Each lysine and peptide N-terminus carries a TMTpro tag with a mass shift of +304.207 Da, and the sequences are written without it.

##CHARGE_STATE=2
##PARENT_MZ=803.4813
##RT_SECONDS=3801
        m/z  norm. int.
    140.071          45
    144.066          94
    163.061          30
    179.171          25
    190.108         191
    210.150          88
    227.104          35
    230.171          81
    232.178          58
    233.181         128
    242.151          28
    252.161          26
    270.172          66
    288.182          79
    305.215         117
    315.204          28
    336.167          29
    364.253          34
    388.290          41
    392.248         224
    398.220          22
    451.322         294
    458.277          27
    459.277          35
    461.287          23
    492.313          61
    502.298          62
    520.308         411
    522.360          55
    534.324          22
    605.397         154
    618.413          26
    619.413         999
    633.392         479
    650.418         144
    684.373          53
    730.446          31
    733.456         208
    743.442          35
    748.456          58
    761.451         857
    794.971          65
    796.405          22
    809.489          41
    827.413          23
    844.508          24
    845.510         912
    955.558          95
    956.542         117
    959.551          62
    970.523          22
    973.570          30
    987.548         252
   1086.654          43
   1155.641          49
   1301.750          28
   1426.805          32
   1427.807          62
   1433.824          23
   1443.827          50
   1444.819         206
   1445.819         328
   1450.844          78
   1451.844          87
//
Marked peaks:
ion	m/z
int(PE)	227.104
int(QL)	242.151
intact tag	305.215
a1	364.253
b1	392.248
y1	451.322
a2	492.313
b2-H2O	502.298
b2	520.308
y2	522.360
a3	605.397
y3	619.413
b3	633.392
y4-H2O	730.446
a4	733.456
b4-H2O	743.442
y4	748.456
b4	761.451
parent-NH3^2+	794.971
y5	845.510
y6-H2O	955.558
y6-NH3	956.542
a6	959.551
b6-NH3	970.523
y6	973.570
b6	987.548
y7	1086.654
b8	1155.641
Leading candidate: SQLQPEPAK [very high]
Formula: C59[13C]14H122N14[15N]4O21; Mass error: +6.1 ppm; Intensity explained: 71%; Bond coverage: 8 of 8; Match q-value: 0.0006; Protein match: ERC protein 2 (Erc2, Q6PH08); Neutral mass: 1604.948 Da

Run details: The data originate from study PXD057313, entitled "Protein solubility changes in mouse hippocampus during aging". Derived from Mus musculus. The sample: run type: fraction series; material: hippocampus; fraction: 40. Proteolysis: trypsin. Precursors were fragmented using HCD; instrument: Orbitrap Exploris 480.